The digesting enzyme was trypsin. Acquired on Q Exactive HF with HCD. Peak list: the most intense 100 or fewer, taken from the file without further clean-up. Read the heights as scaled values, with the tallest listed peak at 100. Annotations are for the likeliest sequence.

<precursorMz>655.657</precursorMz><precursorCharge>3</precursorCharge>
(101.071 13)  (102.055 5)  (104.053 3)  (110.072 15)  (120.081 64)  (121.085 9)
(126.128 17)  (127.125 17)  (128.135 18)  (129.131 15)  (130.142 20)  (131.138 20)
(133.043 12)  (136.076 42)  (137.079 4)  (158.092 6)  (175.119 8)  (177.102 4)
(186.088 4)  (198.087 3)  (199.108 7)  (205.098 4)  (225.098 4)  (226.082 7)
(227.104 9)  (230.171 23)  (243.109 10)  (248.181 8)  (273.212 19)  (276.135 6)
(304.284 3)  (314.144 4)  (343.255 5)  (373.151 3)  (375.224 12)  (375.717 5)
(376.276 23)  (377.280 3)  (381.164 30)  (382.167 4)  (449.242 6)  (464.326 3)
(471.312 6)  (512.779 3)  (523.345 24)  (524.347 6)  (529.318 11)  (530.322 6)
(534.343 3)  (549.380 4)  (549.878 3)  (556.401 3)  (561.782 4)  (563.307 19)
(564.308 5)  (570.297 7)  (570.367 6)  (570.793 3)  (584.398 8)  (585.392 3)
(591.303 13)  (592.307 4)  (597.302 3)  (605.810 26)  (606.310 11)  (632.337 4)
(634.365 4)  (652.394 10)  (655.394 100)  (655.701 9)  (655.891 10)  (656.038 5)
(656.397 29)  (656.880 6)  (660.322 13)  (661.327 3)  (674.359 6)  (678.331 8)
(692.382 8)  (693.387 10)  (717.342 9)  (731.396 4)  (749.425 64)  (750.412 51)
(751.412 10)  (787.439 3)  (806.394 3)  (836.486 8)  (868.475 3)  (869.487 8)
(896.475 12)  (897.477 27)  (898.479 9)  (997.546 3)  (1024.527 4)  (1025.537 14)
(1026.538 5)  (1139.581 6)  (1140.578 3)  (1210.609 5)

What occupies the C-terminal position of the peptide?
Lysine, K.

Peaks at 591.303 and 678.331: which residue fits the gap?
Gap 87.028: serine (S), residue mass 87.032.

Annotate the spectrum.
376.276 = y1 +K[TMT6plex], 523.345 = y2 +F, 652.394 = y3 +E, 375.224 = y4 2+ +P, 836.486 = y5 +S, 381.164 = b1 +[TMT6plex]-C[Trioxidation], 591.303 = b3 +PL, 678.331 = b4 +S, 806.394 = b6 +GA, 634.365 = y3-H2O, 660.322 = b4-H2O, 717.342 = b5-H2O, 563.307 = a3, 199.108 = internal PE-CO, 227.104 = internal PE, 102.055 = immonium E, 120.081 = immonium F, 133.043 = immonium C(cam), 136.076 = immonium Y, 230.171 = tag ion, 126.128 = reporter, 127.125 = reporter, 128.135 = reporter, 129.131 = reporter, 130.142 = reporter, 131.138 = reporter, 121.085 = immonium F isotope, 137.079 = immonium Y isotope, 377.280 = y1 isotope, 382.167 = b1 isotope, 524.347 = y2 isotope, 564.308 = a3 isotope, 592.307 = b3 isotope, 661.327 = b4-H2O isotope

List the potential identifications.
[TMT6plex]-C[Trioxidation]PLSGAC[Carbamidomethyl]YSPEFK[TMT6plex], probable

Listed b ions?
b1, b3, b4 and b6.

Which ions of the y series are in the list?
y1, y2, y3, y4 and y5.

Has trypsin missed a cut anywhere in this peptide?
Missed cleavages: none.

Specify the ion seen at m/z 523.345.
m/z 523.345 is assigned as y2, that is, the last 2 residues (FK), charge 1+.